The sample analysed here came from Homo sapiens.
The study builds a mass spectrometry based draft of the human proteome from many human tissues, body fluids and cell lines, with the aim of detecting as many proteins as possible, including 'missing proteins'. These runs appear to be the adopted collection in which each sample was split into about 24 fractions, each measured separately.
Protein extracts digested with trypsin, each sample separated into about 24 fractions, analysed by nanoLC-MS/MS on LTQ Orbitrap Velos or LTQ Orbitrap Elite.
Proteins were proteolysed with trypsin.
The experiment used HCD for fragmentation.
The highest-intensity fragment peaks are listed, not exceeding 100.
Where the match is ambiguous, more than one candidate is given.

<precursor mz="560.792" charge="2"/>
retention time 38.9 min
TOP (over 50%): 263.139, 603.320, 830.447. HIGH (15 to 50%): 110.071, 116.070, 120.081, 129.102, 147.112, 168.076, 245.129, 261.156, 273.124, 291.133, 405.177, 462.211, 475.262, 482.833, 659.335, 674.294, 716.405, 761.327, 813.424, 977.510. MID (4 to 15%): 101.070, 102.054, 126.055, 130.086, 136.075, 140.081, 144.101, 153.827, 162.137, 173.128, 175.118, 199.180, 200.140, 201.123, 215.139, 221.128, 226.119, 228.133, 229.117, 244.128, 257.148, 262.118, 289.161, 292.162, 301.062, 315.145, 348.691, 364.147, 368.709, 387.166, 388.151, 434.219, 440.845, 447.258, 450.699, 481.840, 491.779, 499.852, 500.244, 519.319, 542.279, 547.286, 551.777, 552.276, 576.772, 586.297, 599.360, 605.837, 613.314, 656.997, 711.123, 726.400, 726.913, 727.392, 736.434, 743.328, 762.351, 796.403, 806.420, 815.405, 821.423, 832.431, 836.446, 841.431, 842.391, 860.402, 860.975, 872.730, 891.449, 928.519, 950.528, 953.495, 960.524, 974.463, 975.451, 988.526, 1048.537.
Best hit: [Acetyl]-TFNIQSVNR
Probability: 0.99
Close rivals: none
Bond coverage: 7 of 8
Protein match: Alpha-2-macroglobulin-like protein 1 (A2ML1, A8K2U0)
Residues: 1275-1283
Species: Homo sapiens
Residues whose order the peaks leave open: S6-V7
What each peak is: 830.447 = y(7)+; 603.320 = y(5)+; 263.139 = a(2)+; 716.405 = y(6)+; 475.262 = y(4)+; 120.081 = imm(F); 291.133 = b(2)+; 405.177 = b(3)+; 273.124 = b(2)-H2O+; 813.424 = y(7)-NH3+; 116.070 = a(1)+; 977.510 = y(8)+; 175.118 = y(1)+; 387.166 = b(3)-H2O+; 552.276 = prec-NH3++; 101.070 = imm(Q); 262.118 = int. FN; 200.140 = int. NI-CO; 228.133 = int. NI; 289.161 = y(2)+; 586.297 = y(5)-NH3+; 388.151 = b(3)-NH3+